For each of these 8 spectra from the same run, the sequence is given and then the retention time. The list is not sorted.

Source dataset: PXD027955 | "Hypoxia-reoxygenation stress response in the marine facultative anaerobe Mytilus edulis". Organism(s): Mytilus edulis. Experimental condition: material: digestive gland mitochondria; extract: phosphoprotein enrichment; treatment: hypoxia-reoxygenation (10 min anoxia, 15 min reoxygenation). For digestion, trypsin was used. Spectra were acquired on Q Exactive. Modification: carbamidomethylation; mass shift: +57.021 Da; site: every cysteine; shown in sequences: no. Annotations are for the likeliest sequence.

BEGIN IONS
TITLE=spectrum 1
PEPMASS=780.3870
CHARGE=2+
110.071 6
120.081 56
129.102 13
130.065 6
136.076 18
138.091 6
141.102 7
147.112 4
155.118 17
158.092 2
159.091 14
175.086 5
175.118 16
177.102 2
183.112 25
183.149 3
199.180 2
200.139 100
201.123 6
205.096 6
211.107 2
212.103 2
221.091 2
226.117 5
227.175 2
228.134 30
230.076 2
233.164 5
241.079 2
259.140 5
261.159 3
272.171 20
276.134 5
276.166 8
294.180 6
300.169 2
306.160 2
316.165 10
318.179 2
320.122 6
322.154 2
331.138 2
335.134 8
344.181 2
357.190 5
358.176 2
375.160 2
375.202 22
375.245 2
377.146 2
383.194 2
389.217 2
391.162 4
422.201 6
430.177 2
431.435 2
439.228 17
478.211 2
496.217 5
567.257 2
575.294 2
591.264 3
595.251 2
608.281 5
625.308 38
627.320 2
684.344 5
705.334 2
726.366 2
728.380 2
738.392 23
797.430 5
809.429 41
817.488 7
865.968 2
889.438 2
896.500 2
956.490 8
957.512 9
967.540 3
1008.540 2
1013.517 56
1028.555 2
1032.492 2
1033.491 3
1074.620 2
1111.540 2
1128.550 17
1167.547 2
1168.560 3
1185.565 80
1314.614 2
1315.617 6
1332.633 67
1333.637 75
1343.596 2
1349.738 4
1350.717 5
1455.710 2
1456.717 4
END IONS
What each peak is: 175.118 y1 +R, 276.166 y2 +T, 439.228 y3 +Y, 625.308 y4 +W, 738.392 y5 +I, 809.429 y6 +A, 956.490 y7 +F, 1013.517 y8 +G, 1128.550 y9 +D, 1185.565 y10 +G, 1332.633 y11 +F, 228.134 b2 +NL, 375.202 b3 +F, 158.092 y1-NH3, 259.140 y2-NH3, 422.201 y3-NH3, 608.281 y4-NH3, 1167.547 y10-H2O, 1314.614 y11-H2O, 1315.617 y11-NH3, 211.107 b2-NH3, 357.190 b3-H2O, 358.176 b3-NH3, 200.139 a2, 177.102 int FG-CO, 205.096 int FG, 230.076 int GDG, 233.164 int LF-CO, 261.159 int LF, 276.134 int GFA, 300.169 int IW, 318.179 int LFG, 320.122 int FGD, 377.146 int FGDG, 389.217 int GFAI, 391.162 int DGFA, 120.081 imm. F, 136.076 imm. Y, 159.091 imm. W, 1168.560 y10-H2O iso1, 1333.637 y11 iso1
Candidates, best first:
- NLFGDGFAIWYTR 99%
Elution time: 144.6 minutes

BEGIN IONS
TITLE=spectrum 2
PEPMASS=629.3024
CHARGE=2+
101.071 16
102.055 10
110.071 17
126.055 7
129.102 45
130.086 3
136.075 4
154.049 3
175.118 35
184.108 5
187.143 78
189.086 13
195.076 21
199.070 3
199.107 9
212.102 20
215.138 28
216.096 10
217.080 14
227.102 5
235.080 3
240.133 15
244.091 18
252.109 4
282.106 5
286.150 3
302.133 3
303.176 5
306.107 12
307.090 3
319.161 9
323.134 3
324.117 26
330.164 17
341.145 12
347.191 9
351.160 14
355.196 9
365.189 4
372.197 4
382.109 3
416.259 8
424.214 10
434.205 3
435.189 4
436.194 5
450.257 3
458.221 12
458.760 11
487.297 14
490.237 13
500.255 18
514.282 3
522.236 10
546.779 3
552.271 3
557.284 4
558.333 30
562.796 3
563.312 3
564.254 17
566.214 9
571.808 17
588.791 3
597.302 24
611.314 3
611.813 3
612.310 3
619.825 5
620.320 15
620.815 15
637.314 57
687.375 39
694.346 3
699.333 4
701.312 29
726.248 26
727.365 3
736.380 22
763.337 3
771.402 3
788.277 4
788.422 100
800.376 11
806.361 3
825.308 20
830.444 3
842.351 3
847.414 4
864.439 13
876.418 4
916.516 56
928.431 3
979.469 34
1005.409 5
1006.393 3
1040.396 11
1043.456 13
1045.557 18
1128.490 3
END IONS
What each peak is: 175.118 y1 +R, 436.194 y3 +NM(ox), 564.254 y4 +Q, 701.312 y5 +H, 351.160 y5(2+), 800.376 y6 +V, 928.431 y7 +Q, 1043.456 y8 +D, 522.236 y8(2+), 215.138 b2 +TL, 330.164 b3 +D, 458.221 b4 +Q, 557.284 b5 +V, 694.346 b6 +H, 372.197 y3-CH4SO, 500.255 y4-CH4SO, 637.314 y5-CH4SO, 319.161 y5-CH4SO(2+), 736.380 y6-CH4SO, 864.439 y7-CH4SO, 979.469 y8-CH4SO, 490.237 y8-CH4SO(2+), 187.143 a2, 597.302 precursor-CH4SO(2+), 365.189 int QVH, 101.071 imm. Q, 110.071 imm. H
Candidates, best first:
- TLDQVHQNM(ox)R 99%
Elution time: 16.8 minutes

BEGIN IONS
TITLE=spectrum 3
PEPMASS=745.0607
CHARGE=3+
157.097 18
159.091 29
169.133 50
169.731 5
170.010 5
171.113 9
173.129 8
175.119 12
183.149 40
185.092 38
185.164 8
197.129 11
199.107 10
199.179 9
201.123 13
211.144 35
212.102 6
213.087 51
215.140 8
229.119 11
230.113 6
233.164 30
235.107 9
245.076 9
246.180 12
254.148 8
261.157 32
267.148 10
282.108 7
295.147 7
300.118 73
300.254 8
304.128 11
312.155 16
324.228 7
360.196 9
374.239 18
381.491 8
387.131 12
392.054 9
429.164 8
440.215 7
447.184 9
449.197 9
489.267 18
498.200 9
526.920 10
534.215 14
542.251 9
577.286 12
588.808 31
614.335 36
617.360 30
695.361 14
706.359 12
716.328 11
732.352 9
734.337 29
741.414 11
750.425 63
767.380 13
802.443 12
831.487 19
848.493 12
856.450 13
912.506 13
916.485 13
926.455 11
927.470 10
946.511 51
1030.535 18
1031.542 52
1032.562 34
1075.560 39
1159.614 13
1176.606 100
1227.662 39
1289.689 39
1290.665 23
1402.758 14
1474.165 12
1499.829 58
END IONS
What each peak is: 261.157 y3 +GGK, 374.239 y4 +L, 489.267 y5 +D, 617.360 y6 +K, 831.487 y8 +TI, 946.511 y9 +D, 1075.560 y10 +E, 1176.606 y11 +T, 588.808 y11(2+), 1289.689 y12 +I, 1402.758 y13 +L, 1499.829 y14 +P, 750.425 y14(2+), 185.092 b2 +SP, 300.118 b3 +D, 447.184 b4 +F, 534.215 b5 +S, 734.337 b7 +SL, 741.414 y14-H2O(2+), 282.108 b3-H2O, 716.328 b7-H2O, 926.455 b9-H2O, 157.097 a2, 171.113 int LG, 173.129 int SL-CO, 183.149 int LP-CO, 197.129 int IT-H2O, 201.123 int SL, 211.144 int LP, 213.087 int PD, 215.140 int IT, 229.119 int DL, 235.107 int FS, 245.076 int ED, 324.228 int LPL
Candidates, best first:
- SPDFSSLPLITEDTIKDLGGK 99%
Elution time: 144.3 minutes

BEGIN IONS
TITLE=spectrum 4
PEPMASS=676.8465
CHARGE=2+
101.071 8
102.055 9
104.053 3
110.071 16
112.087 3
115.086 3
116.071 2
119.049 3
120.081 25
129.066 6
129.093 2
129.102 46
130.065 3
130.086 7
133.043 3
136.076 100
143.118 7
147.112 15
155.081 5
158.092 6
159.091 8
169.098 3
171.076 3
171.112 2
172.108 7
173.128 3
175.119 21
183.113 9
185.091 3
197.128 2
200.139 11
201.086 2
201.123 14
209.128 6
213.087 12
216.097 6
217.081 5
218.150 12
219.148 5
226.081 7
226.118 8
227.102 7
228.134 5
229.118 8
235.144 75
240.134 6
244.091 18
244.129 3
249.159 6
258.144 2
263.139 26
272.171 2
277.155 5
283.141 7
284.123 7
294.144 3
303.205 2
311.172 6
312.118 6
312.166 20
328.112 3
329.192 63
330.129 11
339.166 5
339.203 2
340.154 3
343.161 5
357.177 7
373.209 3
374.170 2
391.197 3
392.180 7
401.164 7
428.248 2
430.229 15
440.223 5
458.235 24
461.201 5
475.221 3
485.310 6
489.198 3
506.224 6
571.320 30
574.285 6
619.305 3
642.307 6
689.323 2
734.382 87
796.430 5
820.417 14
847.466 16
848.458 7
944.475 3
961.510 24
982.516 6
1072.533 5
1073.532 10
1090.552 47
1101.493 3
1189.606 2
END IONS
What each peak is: 175.119 y1 +R, 329.192 y3 +PG, 458.235 y4 +E, 571.320 y5 +I, 734.382 y6 +Y, 847.466 y7 +I, 961.510 y8 +N, 1090.552 y9 +E, 263.139 b2 +YV, 392.180 b3 +E, 506.224 b4 +N, 619.305 b5 +I, 158.092 y1-NH3, 312.166 y3-NH3, 440.223 y4-H2O, 277.155 y5-H2O(2+), 944.475 y8-NH3, 1072.533 y9-H2O, 1073.532 y9-NH3, 374.170 b3-H2O, 489.198 b4-NH3, 235.144 a2, 155.081 int PG, 200.139 int NI-CO, 201.123 int VE-CO, 216.097 int EN-CO, 226.081 int EN-H2O, 227.102 int EP, 228.134 int NI, 229.118 int VE, 244.091 int EN, 284.123 int EPG, 339.166 int ENI-H2O, 343.161 int VEN, 357.177 int ENI, 391.197 int NIY, 102.055 imm. E, 112.087 imm. R-NH3, 136.076 imm. Y
Candidates, best first:
- YVENIYIEPGR 99%
Elution time: 74.7 minutes

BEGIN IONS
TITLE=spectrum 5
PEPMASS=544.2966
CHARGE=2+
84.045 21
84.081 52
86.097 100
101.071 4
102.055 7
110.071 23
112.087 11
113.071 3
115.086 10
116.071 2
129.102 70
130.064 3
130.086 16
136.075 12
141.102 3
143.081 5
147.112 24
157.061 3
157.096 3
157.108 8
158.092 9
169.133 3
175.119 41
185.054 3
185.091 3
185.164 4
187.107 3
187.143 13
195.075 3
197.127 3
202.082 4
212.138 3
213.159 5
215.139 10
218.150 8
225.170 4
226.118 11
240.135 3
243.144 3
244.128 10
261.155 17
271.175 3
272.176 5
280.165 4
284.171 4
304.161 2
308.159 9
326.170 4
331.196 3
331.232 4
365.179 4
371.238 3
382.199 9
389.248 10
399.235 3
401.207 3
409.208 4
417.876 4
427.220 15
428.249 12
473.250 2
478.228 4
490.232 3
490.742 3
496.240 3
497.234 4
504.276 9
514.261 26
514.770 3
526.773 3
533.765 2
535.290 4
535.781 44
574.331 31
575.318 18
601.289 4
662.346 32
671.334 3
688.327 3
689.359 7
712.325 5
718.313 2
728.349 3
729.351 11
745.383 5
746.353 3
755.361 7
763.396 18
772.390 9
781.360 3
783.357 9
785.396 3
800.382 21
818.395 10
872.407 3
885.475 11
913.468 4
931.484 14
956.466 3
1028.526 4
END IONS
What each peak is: 175.119 y1 +R, 574.331 y5, 689.359 y6 +D, 818.395 y7 +E, 931.484 y8 +L, 399.235 b3 +RLE, 514.261 b4 +D, 601.289 b5 +S, 729.351 b6 +Q, 365.179 b6(2+), 800.382 b7 +A, 913.468 b8 +I, 157.108 y1-H2O, 158.092 y1-NH3, 271.175 y2-NH3, 497.234 b4-NH3, 712.325 b6-NH3, 783.357 b7-NH3, 371.238 a3, 772.390 a7, 885.475 a8, 535.290 precursor-H2O(2+), 535.781 precursor-NH3(2+), 84.045 imm. E-H2O, 86.097 imm. L/I, 101.071 imm. Q, 102.055 imm. E, 112.087 imm. R-NH3
Candidates, best first:
- RLEDSQAIR 99%
Elution time: 22.0 minutes

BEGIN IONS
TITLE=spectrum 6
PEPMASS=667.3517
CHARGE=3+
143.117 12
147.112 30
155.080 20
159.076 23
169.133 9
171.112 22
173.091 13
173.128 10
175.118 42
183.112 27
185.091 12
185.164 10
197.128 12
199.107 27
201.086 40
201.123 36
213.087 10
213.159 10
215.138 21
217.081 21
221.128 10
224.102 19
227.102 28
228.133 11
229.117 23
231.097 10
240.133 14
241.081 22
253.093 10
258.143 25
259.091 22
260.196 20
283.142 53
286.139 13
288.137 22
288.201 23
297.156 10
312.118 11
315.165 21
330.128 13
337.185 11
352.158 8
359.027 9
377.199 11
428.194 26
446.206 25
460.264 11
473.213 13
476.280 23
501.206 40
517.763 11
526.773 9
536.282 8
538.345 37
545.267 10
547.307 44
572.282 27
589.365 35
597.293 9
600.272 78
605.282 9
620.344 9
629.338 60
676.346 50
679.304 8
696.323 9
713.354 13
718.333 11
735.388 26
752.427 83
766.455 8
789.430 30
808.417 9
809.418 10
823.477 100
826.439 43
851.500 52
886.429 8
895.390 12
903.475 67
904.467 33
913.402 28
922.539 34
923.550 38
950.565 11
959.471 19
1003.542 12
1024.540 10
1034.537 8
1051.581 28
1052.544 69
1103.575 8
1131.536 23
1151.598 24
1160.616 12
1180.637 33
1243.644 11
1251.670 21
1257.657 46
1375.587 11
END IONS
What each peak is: 147.112 y1 +K, 377.199 y3 +TE, 547.307 y5 +GL, 676.346 y6 +E, 789.430 y7 +L, 903.475 y8 +N, 1103.575 y10 +SI, 1160.616 y11 +G, 1257.657 y12 +P, 629.338 y12(2+), 159.076 b2 +SA, 258.143 b3 +V, 315.165 b4 +G, 446.206 b5 +M, 545.267 b6 +V, 886.429 y8-NH3, 620.344 y12-H2O(2+), 240.133 b3-H2O, 297.156 b4-H2O, 428.194 b5-H2O, 228.133 int AVG, 288.137 int VGM
Candidates, best first:
- SAVGMVPTPGSINLEGLTEK 99%
Probable co-eluting peptide: TFDHVPSEIGAEEAEEVGVEHLLR (4+), giving 175.118 y1, 288.201 y2, 501.206 b4, 538.345 y4, 600.272 b5, 766.455 y6, 823.477 y7, 913.402 b8, 922.539 y8, 1051.581 y9
Elution time: 111.7 minutes

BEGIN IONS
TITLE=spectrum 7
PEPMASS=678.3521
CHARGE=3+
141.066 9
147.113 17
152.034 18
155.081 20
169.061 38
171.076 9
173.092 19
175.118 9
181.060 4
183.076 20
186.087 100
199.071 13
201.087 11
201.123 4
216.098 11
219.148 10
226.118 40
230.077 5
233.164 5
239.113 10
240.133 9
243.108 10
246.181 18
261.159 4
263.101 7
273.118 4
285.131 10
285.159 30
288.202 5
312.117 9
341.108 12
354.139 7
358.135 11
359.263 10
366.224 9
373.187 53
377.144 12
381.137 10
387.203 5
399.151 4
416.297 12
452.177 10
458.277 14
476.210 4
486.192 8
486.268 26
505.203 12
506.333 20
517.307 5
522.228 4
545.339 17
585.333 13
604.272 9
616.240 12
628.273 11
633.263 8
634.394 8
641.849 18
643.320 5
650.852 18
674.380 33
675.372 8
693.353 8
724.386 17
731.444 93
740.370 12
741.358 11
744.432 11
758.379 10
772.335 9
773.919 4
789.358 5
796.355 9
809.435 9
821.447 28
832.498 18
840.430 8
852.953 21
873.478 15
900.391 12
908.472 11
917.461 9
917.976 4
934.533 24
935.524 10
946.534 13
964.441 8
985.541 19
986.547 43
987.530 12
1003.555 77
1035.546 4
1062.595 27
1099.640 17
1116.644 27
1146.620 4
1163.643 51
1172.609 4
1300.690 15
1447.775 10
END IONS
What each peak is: 147.113 y1 +K, 246.181 y2 +V, 359.263 y3 +I, 506.333 y4 +F, 634.394 y5 +Q, 731.444 y6 +P, 366.224 y6(2+), 832.498 y7 +T, 946.534 y8 +N, 1003.555 y9 +G, 1116.644 y10 +I, 186.087 b2 +GQ, 285.159 b3 +V, 789.358 b7, 985.541 y9-H2O, 169.061 b2-NH3, 772.335 b7-NH3, 900.391 b8-NH3, 273.118 int GNT, 358.135 int DNQ, 373.187 int PQF, 377.144 int FDN, 476.210 int VFDN, 486.192 int DNQQ, 486.268 int PQFI, 505.203 int FDNQ
Candidates, best first:
- GQVFDNQQIGNTPQFIVK 99%
Elution time: 94.7 minutes

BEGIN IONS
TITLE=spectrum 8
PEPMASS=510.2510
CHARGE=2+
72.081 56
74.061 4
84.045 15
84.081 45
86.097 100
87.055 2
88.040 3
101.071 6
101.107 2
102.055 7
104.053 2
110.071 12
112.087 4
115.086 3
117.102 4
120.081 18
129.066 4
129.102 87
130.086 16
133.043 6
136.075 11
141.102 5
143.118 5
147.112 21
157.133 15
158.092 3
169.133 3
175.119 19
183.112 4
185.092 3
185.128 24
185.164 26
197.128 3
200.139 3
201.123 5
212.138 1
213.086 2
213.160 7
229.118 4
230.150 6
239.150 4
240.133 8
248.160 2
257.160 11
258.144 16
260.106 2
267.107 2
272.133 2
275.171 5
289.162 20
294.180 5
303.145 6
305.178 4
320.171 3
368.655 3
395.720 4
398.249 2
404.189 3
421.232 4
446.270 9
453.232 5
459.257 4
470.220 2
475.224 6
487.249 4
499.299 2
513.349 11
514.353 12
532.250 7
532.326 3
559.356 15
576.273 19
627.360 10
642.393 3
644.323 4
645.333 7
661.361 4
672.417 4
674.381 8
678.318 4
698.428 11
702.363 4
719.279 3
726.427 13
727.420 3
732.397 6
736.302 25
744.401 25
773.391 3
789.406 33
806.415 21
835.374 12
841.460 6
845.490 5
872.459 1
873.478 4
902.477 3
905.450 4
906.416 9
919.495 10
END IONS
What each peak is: 175.119 y1 +R, 289.162 y2 +N, 404.189 y3 +D, 475.224 y4 +A, 576.273 y5 +T, 736.302 y6 +C, 368.655 y6(2+), 835.374 y7 +V, 906.416 y8 +A, 185.128 b2 +IA, 158.092 y1-NH3, 272.133 y2-NH3, 719.279 y6-NH3, 157.133 a2, 72.081 imm. V, 74.061 imm. T, 86.097 imm. L/I, 87.055 imm. N, 88.040 imm. D, 112.087 imm. R-NH3, 133.043 imm. C(cam)
Candidates, best first:
- IAVCTADNR 99%
Probable co-eluting peptide: VLYRPDQK (2+), giving 147.112 y1, 213.160 b2, 275.171 y2, 487.249 y4, 532.326 b4, 744.401 b6, 806.415 y6, 872.459 b7, 919.495 y7
Elution time: 26.5 minutes